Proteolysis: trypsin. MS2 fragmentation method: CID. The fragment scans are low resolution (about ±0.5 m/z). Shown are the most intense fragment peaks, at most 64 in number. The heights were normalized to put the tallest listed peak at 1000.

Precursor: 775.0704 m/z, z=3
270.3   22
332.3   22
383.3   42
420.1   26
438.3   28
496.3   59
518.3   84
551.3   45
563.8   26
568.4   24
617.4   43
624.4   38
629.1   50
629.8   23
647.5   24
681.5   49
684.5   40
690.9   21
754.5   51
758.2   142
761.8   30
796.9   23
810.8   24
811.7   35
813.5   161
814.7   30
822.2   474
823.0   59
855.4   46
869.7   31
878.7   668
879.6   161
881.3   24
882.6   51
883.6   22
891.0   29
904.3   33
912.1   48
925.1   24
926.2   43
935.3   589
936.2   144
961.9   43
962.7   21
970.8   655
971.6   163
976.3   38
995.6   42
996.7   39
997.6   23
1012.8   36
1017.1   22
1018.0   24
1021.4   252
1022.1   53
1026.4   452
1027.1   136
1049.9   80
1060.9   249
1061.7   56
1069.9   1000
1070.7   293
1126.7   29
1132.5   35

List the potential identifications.
ANPTALLQSAVMMLQHVGENAK [confident]

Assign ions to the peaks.
332.3 [y3] | 438.3 [b5-NH3] | 518.3 [y5] | 551.3 [b6-NH3] | 568.4 [b6] | 617.4 [y6] | 681.5 [b7] | 754.5 [y7] | 758.2 [y14²⁺] | 822.2 [y15²⁺] | 878.7 [y16²⁺] | 882.6 [y8] | 883.6 [y8+i] | 935.3 [y17²⁺] | 970.8 [y18²⁺] | 995.6 [y9] | 1021.4 [y19²⁺] | 1060.9 [y20-H2O²⁺] | 1069.9 [y20²⁺]